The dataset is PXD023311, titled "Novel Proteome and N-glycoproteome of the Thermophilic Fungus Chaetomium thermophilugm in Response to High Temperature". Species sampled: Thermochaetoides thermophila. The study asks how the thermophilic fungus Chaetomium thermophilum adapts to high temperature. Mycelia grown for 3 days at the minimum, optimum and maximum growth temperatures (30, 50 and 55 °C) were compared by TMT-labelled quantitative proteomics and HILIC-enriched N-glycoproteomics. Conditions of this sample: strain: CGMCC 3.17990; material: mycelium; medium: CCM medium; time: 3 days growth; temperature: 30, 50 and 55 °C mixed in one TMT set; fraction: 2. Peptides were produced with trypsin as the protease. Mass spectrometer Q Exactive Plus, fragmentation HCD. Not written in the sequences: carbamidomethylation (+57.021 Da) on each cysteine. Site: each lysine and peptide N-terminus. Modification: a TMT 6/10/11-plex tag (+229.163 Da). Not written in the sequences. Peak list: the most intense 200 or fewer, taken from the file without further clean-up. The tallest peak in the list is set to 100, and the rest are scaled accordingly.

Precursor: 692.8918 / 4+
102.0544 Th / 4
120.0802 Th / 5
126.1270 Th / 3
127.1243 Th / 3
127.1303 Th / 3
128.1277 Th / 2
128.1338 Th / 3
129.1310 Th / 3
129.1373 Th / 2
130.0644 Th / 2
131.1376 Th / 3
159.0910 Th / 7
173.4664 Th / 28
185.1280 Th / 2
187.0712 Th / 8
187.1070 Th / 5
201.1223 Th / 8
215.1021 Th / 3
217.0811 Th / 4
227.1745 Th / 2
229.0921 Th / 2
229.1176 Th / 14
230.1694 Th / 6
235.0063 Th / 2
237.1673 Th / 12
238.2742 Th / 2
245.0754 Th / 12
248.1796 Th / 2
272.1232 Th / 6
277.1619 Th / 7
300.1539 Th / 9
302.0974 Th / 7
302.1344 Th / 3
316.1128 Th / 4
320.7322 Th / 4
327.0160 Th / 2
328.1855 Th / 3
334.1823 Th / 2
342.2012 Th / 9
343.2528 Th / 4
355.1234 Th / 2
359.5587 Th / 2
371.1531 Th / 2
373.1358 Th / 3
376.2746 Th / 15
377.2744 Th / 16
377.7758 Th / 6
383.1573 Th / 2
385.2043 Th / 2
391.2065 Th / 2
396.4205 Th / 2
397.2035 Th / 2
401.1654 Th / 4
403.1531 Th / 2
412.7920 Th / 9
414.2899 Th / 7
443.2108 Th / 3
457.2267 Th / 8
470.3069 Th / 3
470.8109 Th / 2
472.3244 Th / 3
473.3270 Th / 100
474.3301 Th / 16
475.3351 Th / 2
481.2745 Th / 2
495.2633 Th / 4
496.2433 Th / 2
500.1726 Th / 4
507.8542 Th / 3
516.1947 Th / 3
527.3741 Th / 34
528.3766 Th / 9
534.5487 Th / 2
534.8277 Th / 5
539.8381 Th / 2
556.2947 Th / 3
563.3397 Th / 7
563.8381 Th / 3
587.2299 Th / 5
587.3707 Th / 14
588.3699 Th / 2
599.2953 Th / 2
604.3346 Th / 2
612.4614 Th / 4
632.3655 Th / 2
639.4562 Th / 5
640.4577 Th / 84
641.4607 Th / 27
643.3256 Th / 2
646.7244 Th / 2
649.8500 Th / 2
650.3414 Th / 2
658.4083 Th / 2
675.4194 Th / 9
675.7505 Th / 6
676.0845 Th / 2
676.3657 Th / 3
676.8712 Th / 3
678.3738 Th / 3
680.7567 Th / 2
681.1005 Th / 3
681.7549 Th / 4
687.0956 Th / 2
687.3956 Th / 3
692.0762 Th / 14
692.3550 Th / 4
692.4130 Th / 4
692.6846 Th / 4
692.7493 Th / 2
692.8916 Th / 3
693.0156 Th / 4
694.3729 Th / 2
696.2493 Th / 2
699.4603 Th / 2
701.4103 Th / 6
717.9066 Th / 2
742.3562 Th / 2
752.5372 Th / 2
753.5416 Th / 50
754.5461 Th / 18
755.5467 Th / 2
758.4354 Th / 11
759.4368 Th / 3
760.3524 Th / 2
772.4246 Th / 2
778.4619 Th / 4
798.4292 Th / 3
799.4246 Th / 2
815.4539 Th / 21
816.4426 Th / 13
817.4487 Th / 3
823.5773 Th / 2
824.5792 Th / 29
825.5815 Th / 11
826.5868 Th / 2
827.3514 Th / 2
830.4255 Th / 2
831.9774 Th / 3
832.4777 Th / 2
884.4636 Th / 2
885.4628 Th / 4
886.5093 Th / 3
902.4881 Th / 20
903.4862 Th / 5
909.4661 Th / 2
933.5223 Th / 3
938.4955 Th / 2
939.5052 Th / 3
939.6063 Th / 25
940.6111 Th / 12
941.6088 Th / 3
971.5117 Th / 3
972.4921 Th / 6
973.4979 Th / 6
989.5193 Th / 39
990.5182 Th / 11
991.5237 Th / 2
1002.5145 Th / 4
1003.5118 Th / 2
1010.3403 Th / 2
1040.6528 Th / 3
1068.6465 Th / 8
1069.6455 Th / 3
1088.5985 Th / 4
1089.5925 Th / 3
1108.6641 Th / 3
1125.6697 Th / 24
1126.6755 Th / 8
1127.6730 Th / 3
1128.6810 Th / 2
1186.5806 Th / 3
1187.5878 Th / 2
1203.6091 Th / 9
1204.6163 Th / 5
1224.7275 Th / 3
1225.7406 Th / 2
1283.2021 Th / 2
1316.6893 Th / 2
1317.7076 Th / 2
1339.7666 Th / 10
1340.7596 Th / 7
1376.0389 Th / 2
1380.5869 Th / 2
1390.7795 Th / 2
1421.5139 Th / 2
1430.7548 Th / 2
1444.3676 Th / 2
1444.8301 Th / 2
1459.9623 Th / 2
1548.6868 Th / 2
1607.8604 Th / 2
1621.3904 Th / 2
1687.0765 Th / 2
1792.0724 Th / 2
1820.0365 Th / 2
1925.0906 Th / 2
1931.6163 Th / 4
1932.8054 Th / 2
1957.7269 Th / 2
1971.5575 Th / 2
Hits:
- LALLLADEGVDLLDVSSGGNNPK | firm, 99%
Modified residues: only the fixed ones
Molecular formula: C116[13C]8H208N28[15N]2O40
Matched intensity: 70%
Cleavages seen: 21 of 22
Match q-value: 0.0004
Neutral mass: 2767.538 Da
Residues the ladder does not order: D14-V15
What each peak is: 102.05 [E immonium]; 126.13 [reporter]; 127.12 [reporter]; 127.13 [reporter]; 128.13 [reporter]; 128.13 [reporter]; 129.13 [reporter]; 129.14 [reporter]; 131.14 [reporter]; 185.13 [AL internal]; 187.07 [AD internal]; 187.11 [VS internal]; 201.12 [DL-CO internal]; 215.10 [VD internal]; 217.08 [DE-CO internal]; 227.17 [LL internal]; 229.09 [NN internal]; 229.12 [DL internal]; 230.17 [whole tag]; 237.17 [y(2)^2+]; 245.08 [DE internal]; 272.12 [GVD internal]; 300.15 [LAD internal]; 302.10 [DEG internal]; 302.13 [DVS internal]; 316.11 [ADE internal]; 328.19 [VDL internal]; 342.20 [DLL internal]; 343.25 [b(1)]; 373.14 [ADEG internal]; 376.27 [y(1)]; 385.20 [GVDL internal]; 401.17 [DEGV internal]; 414.29 [b(2)]; 457.23 [DLLD internal]; 473.33 [y(2)]; 474.33 [y(2) isotope]; 475.34 [y(2) 2nd isotope]; 495.26 [y(8)^2+]; 527.37 [b(3)]; 528.38 [b(3) isotope]; 587.37 [y(3)]; 588.37 [y(3) isotope]; 612.46 [a(4)]; 640.46 [b(4)]; 641.46 [b(4) isotope]; 649.85 [y(11)-H2O^2+]; 650.34 [y(11)-NH3^2+]; 692.89 [prec^4+]; 701.41 [y(4)]; 753.54 [b(5)]; 754.55 [b(5) isotope]; 755.55 [b(5) 2nd isotope]; 758.44 [y(5)]; 759.44 [y(5) isotope]; 798.43 [y(6)-NH3]; 815.45 [y(6)]; 824.58 [b(6)]; 825.58 [b(6) isotope]; 826.59 [b(6) 2nd isotope]; 885.46 [y(7)-NH3]; 902.49 [y(7)]; 903.49 [y(7) isotope]; 939.61 [b(7)]; 940.61 [b(7) isotope]; 941.61 [b(7) 2nd isotope]; 971.51 [y(8)-H2O]; 972.49 [y(8)-NH3]; 973.50 [y(8)-NH3 isotope]; 989.52 [y(8)]; 990.52 [y(8) isotope]; 991.52 [y(8) 2nd isotope]; 1040.65 [a(8)]; 1068.65 [b(8)]; 1069.65 [b(8) isotope]; 1125.67 [b(9)]; 1126.68 [b(9) isotope]; 1127.67 [b(9) 2nd isotope]; 1128.68 [b(9) 3rd isotope]; 1186.58 [y(10)-NH3]; 1187.59 [y(10)-NH3 isotope]; 1203.61 [y(10)]; 1204.62 [y(10) isotope]; 1224.73 [b(10)]; 1225.74 [b(10) isotope]; 1316.69 [y(11)]; 1339.77 [b(11)]; 1340.76 [b(11) isotope]